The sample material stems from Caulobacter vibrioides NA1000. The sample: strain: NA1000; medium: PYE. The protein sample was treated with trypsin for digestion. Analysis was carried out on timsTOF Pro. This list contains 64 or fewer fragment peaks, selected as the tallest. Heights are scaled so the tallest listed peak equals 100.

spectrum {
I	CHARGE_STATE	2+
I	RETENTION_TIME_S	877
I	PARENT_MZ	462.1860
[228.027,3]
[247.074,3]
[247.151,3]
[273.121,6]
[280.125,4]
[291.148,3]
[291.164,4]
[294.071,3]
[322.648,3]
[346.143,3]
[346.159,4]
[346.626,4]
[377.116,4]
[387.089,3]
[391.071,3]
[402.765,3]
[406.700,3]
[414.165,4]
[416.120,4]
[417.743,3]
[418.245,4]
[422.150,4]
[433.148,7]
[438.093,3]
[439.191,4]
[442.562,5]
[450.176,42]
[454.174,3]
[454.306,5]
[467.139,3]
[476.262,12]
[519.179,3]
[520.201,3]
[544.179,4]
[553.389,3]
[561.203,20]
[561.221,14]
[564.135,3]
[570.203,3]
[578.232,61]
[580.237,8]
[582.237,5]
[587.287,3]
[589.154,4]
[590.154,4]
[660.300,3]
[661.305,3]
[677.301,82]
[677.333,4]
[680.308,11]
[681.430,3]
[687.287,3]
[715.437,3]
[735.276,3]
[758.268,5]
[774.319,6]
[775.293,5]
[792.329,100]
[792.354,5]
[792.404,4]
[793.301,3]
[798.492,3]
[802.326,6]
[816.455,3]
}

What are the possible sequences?
MDVQC(cam)DR (prob. 95%)

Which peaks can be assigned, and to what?
247.074	b2
273.121	y2-NH3
346.143	b3
433.148	y3-NH3
450.176	y3
561.203	y4-NH3
578.232	y4
677.301	y5
774.319	y6-H2O
792.329	y6

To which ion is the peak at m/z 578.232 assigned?
m/z 578.232 represents y4, namely the last 4 residues (QCDR), charge 1+.

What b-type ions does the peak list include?
b2 and b3.